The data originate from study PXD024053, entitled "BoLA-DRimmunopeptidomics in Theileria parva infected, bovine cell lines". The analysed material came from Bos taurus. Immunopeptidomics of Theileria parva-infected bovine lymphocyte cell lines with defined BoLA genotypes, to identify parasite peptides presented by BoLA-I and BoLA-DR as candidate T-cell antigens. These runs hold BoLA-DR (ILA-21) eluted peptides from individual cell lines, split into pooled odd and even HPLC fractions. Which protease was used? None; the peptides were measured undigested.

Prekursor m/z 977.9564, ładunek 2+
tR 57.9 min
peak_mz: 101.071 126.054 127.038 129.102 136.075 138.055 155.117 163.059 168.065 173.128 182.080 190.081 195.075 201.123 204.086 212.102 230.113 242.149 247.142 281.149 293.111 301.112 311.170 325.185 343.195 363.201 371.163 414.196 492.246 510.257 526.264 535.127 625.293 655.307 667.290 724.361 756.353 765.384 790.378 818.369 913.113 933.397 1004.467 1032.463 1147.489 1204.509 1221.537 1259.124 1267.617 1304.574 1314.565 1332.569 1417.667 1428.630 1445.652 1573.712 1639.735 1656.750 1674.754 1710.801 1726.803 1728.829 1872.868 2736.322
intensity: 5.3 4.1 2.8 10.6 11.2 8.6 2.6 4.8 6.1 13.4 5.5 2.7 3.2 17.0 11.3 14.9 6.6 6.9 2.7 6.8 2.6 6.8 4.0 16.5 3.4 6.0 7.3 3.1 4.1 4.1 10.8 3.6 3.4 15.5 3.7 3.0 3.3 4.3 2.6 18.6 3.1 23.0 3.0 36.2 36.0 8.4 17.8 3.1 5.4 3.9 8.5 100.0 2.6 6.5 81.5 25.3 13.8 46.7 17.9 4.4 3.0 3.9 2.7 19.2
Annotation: {"101.071": "imm(Q)", "136.075": "imm(Y)", "173.128": "int. TV-CO", "182.080": "y1", "201.123": "int. TV", "212.102": "int. QT-H2O", "230.113": "int. QT", "242.149": "int. QL", "281.149": "y2", "293.111": "int. YE", "301.112": "int. DGQ", "325.185": "int. LQT-H2O", "343.195": "int. LQT", "363.201": "b3", "414.196": "int. DGQL", "492.246": "y4-H2O", "510.257": "y4", "526.264": "b4", "655.307": "b5", "790.378": "a6", "818.369": "b6", "933.397": "b7", "1004.467": "a8", "1032.463": "b8", "1147.489": "b9", "1204.509": "b10", "1304.574": "a11", "1314.565": "b11-H2O", "1332.569": "b11", "1417.667": "a12", "1428.630": "b12-NH3", "1445.652": "b12", "1573.712": "b13", "1656.750": "b14-H2O", "1674.754": "b14"}
Possible identities:
* KYAYEYDVDGQLQTVY | 0.99
Mods: none
Share of listed intensity explained: 78%
Bond coverage: 13 of 15
Source protein: Teneurin-3 (TENM3, A0A3Q1LVP8)
Taxon: Bos taurus
Stretches of unproven order: K1-A3